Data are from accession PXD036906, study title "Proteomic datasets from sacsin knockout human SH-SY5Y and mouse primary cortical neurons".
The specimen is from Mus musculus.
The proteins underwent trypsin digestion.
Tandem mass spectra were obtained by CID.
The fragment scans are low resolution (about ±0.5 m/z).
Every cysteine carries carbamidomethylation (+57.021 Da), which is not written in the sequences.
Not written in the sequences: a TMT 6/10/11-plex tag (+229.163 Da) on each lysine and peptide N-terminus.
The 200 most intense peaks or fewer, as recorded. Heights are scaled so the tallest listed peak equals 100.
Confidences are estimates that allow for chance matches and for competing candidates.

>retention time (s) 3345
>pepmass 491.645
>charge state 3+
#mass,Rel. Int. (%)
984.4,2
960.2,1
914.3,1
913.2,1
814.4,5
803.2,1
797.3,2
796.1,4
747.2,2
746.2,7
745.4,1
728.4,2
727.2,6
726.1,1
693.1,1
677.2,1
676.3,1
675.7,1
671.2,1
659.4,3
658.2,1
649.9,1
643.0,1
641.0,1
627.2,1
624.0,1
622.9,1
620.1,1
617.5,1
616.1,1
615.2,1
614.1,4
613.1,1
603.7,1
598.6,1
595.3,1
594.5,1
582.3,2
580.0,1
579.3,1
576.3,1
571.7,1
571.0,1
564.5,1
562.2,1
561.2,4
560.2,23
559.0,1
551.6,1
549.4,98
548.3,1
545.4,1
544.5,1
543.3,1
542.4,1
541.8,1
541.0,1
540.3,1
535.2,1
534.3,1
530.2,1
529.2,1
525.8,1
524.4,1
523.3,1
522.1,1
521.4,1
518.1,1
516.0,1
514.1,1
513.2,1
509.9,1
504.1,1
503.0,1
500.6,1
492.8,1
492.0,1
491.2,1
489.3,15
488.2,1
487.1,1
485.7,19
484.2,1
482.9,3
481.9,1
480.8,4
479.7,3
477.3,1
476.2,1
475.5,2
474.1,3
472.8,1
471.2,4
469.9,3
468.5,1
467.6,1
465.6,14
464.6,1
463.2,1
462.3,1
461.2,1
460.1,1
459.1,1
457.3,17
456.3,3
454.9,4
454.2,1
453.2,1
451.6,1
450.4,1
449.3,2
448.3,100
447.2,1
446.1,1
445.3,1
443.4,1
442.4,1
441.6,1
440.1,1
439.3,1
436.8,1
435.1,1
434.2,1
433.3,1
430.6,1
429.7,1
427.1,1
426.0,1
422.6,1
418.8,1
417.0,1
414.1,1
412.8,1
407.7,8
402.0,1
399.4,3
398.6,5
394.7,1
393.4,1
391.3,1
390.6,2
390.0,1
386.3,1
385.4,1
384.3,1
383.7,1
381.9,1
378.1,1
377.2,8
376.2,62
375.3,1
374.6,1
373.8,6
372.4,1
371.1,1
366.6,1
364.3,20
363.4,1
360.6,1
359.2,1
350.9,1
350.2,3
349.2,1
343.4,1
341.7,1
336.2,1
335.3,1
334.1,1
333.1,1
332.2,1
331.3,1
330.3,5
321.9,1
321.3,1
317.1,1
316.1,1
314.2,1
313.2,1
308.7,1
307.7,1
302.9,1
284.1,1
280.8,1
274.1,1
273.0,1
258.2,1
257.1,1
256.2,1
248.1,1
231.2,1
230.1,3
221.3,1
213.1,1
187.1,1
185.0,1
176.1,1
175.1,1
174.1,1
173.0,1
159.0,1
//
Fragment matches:
376.2 → y1
489.3 → y2
560.2 → y3
659.4 → y4
330.3 → y4(2+)
746.2 → y5
373.8 → y5(2+)
614.1 → b4
727.2 → b5
364.3 → b5(2+)
814.4 → b6
407.7 → b6(2+)
457.3 → b7(2+)
984.4 → b8
549.4 → b9(2+)
471.2 → y2-H2O
398.6 → b6-H2O(2+)
448.3 → b7-H2O(2+)
485.7 → precursor-H2O(3+)
377.2 → y1 13C
561.2 → y3 13C
615.2 → b4 13C
747.2 → y5 13C
Possible peptides:
  GVNNISVALK: 99%
Calculated mass: 1471.9128 Da | Stretches of unproven order: G1-N4